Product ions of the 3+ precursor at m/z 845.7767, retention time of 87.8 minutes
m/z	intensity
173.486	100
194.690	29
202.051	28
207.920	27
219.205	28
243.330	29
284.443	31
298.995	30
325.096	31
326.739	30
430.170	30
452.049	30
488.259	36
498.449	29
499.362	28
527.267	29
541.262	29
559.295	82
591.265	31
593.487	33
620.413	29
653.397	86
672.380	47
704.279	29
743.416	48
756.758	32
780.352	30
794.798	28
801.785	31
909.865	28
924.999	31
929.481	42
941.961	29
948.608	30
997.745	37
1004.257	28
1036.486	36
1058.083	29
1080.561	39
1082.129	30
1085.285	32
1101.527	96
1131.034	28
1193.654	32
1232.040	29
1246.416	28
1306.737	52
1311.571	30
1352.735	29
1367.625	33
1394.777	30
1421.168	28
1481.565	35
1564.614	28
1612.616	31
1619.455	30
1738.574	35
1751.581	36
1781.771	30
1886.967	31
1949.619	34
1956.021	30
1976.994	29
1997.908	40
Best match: KAGVPTVPGSEGLIQGDADAIANAQR
Probability correct: 0.90
Molecular formula: C107H179N33O38; Monoisotopic mass: 2534.3089 Da; Explained intensity: 27%; Taxon: Chlamydomonas reinhardtii
Ion assignments: 1101.527 is y(11), 653.397 is b(7), 559.295 is y(5), 1306.737 is b(14), 743.416 is y(7), 672.380 is y(6), 929.481 is y(9), 1080.561 is b(12), 488.259 is y(4), 1193.654 is b(13), 541.262 is internal PGSEGL, 941.961 is y(19)^2

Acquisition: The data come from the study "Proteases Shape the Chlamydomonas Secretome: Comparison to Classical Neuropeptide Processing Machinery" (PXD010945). The sample was prepared from Chlamydomonas reinhardtii. Digestion was done with trypsin. Tandem mass spectra were obtained on Orbitrap Fusion.